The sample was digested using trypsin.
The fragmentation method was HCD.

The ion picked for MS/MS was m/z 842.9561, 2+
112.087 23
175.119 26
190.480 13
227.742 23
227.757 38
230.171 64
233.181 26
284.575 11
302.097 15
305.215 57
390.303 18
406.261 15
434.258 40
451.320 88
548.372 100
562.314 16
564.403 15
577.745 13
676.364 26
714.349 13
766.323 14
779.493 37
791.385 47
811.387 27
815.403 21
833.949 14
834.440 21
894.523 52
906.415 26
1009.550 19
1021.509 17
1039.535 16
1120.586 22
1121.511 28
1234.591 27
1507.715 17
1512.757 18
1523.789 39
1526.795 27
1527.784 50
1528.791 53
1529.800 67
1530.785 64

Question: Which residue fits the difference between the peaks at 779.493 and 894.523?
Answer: Observed difference: 115.030. Matching residue: aspartate (D). Residue mass: 115.027.

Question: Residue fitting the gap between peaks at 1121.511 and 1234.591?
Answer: The interval measures 113.080 and matches leucine or isoleucine (L/I), residue mass 113.084.

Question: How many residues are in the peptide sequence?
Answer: The peptide has 9 residues.

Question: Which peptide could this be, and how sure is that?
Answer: [TMTpro]-EQNN[Deamidated]DSQLK[TMTpro]
Reliability: 0.99

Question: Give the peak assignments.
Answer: 305.215 is intact tag, 406.261 is a(1), 434.258 is b(1), 451.320 is y(1), 562.314 is b(2), 564.403 is y(2), 676.364 is b(3), 779.493 is y(4), 791.385 is b(4), 833.949 is precursor-H2O²⁺, 834.440 is precursor-NH3²⁺, 894.523 is y(5), 906.415 is b(5), 1009.550 is y(6), 1121.511 is b(7), 1234.591 is b(8)

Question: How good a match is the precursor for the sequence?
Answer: Compared with the calculated m/z (842.9535), the error amounts to +3.1 ppm.

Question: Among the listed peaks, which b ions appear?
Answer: b1, b2, b3, b4, b5, b7 and b8.